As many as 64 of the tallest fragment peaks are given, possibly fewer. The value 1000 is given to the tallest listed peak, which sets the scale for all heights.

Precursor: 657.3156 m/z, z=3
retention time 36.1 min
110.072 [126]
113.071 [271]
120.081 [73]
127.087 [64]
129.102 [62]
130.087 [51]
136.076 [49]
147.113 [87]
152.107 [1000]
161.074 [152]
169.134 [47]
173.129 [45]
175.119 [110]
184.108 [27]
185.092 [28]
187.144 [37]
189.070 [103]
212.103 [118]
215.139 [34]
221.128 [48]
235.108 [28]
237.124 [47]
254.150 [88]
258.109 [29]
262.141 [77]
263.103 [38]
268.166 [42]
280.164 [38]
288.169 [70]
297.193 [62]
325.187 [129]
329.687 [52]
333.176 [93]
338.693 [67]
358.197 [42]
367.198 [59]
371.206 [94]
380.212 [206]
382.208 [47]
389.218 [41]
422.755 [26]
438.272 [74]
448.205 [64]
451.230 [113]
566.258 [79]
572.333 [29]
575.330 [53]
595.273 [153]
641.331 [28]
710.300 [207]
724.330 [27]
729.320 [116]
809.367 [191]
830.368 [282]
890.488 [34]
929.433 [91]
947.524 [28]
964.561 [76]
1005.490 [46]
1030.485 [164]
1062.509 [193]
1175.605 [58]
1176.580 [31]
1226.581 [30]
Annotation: 175.119: y1, 451.230: y3, 566.258: y4, 729.320: y5, 830.368: y6, 929.433: y7, 1030.485: y8, 189.070: b2, 161.074: a2, 258.109: int. EGA, 382.208: int. NAK(+68.03), 120.081: imm(F), 136.076: imm(Y)
Likeliest peptide: GMEGAINAK(+68.03)TVTYDFER (prob. 0.99)
Mods: crotonylation on K9 | Formula: C86H132N22O29S | Calculated monoisotopic mass: 1968.9251 Da | Precursor error: -0.1 ppm | Explained intensity: 23% | Cleavages seen: 8 of 16 | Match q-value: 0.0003 | Source protein: Isocitrate dehydrogenase [NADP] (icd, P08200) | Position in protein: 379-395 | Protein's organism: Escherichia coli | Precursor neutral mass: 1968.925 Da | Order not shown by the fragments: G1-M2, E3-K9, F15-E16

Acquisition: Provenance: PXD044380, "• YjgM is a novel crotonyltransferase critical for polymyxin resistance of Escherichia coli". Sample species: Escherichia coli. Protein digestion was performed with trypsin. MS2 spectra: HCD, acquired on Q Exactive.